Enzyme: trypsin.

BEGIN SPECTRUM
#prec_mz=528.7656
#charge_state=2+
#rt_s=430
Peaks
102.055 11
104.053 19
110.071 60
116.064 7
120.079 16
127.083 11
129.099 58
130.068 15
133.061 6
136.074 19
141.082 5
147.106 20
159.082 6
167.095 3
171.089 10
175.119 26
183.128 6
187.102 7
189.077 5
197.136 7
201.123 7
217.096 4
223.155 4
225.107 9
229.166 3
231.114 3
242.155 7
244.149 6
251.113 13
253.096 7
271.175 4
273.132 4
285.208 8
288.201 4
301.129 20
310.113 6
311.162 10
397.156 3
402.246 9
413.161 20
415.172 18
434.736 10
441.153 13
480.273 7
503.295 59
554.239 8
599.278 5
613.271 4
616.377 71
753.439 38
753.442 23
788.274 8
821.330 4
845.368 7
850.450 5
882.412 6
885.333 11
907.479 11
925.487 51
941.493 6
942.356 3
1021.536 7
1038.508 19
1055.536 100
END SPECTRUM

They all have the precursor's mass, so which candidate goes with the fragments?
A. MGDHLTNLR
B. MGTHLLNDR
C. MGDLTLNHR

Which one? A, MGDHLTNLR. b and y ions that find a matching peak: 11 for A, 4 for B and 5 for C.

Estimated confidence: secure, 99%
Peak identities: 104.053 imm M, 110.071 imm H, 175.119 y1, 271.175 y2-NH3, 288.201 y2, 310.113 int GDH, 402.246 y3, 413.161 a4, 434.736 y7²⁺, 441.153 b4, 503.295 y4, 554.239 b5, 616.377 y5, 753.439 y6, 850.450 y7-H2O, 882.412 b8, 907.479 y8-H2O, 925.487 y8